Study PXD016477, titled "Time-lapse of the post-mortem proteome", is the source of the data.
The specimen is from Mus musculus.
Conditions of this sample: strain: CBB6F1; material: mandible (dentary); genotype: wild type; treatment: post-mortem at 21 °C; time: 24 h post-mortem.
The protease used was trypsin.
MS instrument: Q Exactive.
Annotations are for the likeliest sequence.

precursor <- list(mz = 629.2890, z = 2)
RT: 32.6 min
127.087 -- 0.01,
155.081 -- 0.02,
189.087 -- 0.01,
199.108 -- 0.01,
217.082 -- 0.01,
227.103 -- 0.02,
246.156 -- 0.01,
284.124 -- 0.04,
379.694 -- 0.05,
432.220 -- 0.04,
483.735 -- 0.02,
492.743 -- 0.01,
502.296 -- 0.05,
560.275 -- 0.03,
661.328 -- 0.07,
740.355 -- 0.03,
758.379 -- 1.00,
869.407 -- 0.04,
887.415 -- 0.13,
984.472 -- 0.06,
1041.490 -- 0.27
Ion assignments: 246.156 (y2 +AR) | 432.220 (y4 +GE) | 560.275 (y5 +Q) | 661.328 (y6 +T) | 758.379 (y7 +P) | 379.694 (y7(2+)) | 887.415 (y8 +E) | 984.472 (y9 +P) | 492.743 (y9(2+)) | 1041.490 (y10 +G) | 217.082 (b2 +SE) | 869.407 (y8-H2O) | 483.735 (y9-H2O(2+)) | 189.087 (a2) | 127.087 (internal-GP-CO) | 155.081 (internal-GP) | 199.108 (internal-PT) | 227.103 (internal-PE) | 284.124 (internal-EGP)
Best hit: SEGPEPTQGEAR, confident
Mods: none | Share of listed intensity explained: 96% | Bonds covered: 8 of 11 | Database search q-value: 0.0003 | From protein: Caveolae-associated protein 1 (Cavin1, O54724) | Location: 21-32 | Taxon: Mus musculus | Neutral mass: 1256.563 Da | Termini: one end was not made by the enzyme | Order not fixed by the main ion series: S1-E2, G9-E10, A11-R12